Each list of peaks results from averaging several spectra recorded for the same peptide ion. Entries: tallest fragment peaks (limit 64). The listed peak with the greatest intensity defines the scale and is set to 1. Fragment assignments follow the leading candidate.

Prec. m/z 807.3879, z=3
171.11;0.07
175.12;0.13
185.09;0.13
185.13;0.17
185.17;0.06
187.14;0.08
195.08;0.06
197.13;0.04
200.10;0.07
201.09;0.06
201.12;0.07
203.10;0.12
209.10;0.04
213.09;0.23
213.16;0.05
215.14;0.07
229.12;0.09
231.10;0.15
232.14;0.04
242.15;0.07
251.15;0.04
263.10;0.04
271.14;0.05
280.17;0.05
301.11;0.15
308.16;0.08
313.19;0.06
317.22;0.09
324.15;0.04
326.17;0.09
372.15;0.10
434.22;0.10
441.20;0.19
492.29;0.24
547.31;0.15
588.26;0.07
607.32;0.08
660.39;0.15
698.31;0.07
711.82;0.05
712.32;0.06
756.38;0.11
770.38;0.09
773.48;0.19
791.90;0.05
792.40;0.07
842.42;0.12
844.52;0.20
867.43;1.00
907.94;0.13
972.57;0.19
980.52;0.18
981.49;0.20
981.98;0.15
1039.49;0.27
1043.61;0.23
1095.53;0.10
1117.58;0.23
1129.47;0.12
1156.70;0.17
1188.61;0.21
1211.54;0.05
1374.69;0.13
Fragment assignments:
175.12,y1
232.14,y2
492.29,y4
607.32,y5
770.38,y6
867.43,y7
434.22,y7(2+)
980.52,y8
1117.58,y9
1188.61,y10
1374.69,y11
756.38,y12(2+)
791.90,y13(2+)
842.42,y14(2+)
907.94,y15(2+)
1095.53,y18(2+)
231.10,b2
213.09,b2-18
326.17,b3-18
441.20,b4-18
588.26,b5-18
711.82,b12-18(2+)
203.10,a2
171.11,internal-LG
187.14,internal-TI-28
197.13,internal-TI-18
201.12,internal-ID-28
209.10,internal-AH
215.14,internal-TI
229.12,internal-ID
251.15,internal-HL
263.10,internal-DF
324.15,internal-HW
712.32,b12-18(2+) 13C
792.40,y13(2+) 13C
Match: ETIDFMTAHWAHLPYDFLGR [very high, 99%]
Chemical formula: C113H158N28O30S
Share of listed intensity explained: 57%
Species: Escherichia coli
Order not shown by the fragments: E1-T2, I3-F5, F17-L18

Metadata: Origin (species): Escherichia coli. Precursors were fragmented using HCD.